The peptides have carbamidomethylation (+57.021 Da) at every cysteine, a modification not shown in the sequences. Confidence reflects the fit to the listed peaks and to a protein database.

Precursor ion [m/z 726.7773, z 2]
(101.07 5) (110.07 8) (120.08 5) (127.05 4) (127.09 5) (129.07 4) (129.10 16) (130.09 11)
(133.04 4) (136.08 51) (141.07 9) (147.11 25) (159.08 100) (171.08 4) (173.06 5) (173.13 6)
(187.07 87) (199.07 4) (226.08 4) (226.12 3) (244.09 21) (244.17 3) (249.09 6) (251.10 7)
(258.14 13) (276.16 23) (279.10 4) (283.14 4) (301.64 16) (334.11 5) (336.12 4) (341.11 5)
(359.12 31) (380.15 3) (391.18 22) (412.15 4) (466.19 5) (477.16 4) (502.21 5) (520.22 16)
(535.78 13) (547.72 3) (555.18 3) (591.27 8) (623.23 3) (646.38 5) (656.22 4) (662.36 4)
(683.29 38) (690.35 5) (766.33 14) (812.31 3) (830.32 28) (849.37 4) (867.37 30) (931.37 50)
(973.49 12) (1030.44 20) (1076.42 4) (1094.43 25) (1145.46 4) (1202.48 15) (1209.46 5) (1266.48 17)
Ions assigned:
mz,ion
147.11,y1 +K
276.16,y2 +E
391.18,y3 +D
520.22,y4 +E
683.29,y5 +Y
830.32,y6 +M[Oxidation]
931.37,y7 +T
466.19,y7²⁺
1094.43,y8 +Y
547.72,y8²⁺
1209.46,y9 +D
1266.48,y10 +G
187.07,b2 +DA
244.09,b3 +G
359.12,b4 +D
623.23,b6 +YT
129.10,y1-H2O
130.09,y1-NH3
258.14,y2-H2O
502.21,y4-H2O
766.33,y6-CH4SO
812.31,y6-H2O
867.37,y7-CH4SO
1030.44,y8-CH4SO
1076.42,y8-H2O
1145.46,y9-CH4SO
1202.48,y10-CH4SO
226.08,b3-H2O
341.11,b4-H2O
159.08,a2
101.07,internal-AG-CO
129.07,internal-AG
173.06,internal-GD
249.09,internal-TM[Oxidation]
251.10,internal-DY-CO
279.10,internal-DY
336.12,internal-GDY
380.15,internal-DYT
412.15,internal-YTM[Oxidation]
555.18,internal-M[Oxidation]YED
136.08,imm Y
Candidate: DAGDYTM[Oxidation]YEDEK
Match confidence: confident
Calculated monoisotopic mass: 1451.5399 Da; Intensity explained: 84%; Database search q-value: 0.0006; Neutral mass: 1451.540 Da; Cleavage: one end was not made by the enzyme; Order not fixed by the main ion series: D1-A2

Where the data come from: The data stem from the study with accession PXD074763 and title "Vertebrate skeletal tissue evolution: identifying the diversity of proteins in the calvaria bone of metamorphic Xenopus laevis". Taxonomy: Xenopus laevis. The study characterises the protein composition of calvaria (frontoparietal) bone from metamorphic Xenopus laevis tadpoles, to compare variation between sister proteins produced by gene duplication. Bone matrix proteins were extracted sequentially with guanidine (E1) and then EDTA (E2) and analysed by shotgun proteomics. Sample details: material: calvaria bone (frontoparietal); time: stage NF60 (metamorphic tadpole). Cleavage enzyme: trypsin. The spectra were recorded on Q Exactive HF-X. These are deconvoluted peaks, so an ion of higher charge, the precursor included, can appear at its 1+ m/z.